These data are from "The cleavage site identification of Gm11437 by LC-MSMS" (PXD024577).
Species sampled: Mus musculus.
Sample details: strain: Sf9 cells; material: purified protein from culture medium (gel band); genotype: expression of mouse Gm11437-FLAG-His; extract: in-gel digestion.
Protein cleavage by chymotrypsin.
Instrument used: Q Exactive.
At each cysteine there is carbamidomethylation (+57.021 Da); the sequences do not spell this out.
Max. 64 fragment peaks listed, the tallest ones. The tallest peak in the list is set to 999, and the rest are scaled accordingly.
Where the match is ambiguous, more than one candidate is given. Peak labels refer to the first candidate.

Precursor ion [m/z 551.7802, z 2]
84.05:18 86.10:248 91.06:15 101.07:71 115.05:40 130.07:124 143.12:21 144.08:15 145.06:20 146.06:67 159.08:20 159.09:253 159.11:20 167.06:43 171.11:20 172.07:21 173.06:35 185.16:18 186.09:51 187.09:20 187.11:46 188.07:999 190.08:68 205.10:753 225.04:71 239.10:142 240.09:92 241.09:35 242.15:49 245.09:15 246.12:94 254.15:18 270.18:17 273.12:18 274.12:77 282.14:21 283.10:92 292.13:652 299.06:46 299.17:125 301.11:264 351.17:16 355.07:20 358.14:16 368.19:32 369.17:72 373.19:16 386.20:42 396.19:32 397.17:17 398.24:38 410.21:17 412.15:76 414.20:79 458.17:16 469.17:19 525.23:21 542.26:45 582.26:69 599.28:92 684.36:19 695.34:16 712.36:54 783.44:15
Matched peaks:
205.10	y1
292.13	y2
172.07	b2
301.11	b3
414.20	b4
542.26	b5
599.28	b6
712.36	b7
187.09	y1-H2O
274.12	y2-H2O
373.19	y3-H2O
283.10	b3-H2O
396.19	b4-H2O
397.17	b4-NH3
525.23	b5-NH3
695.34	b7-NH3
273.12	a3
386.20	a4
684.36	a7
143.12	int GI-CO
159.11	int VS-CO
171.11	int GI
186.09	int QG
187.11	int VS
242.15	int LQ
270.18	int GIV
299.17	int LQG
398.24	int QGIV
84.05	immonium E-H2O
86.10	immonium L/I
101.07	immonium Q
159.09	immonium W
Candidate: NGELQGIVSW
Probability correct: 0.50
Other contenders: NGEIQGIVSW 0.50
The sequence fits with Ile and with Leu.
Precursor neutral mass: 1101.546 Da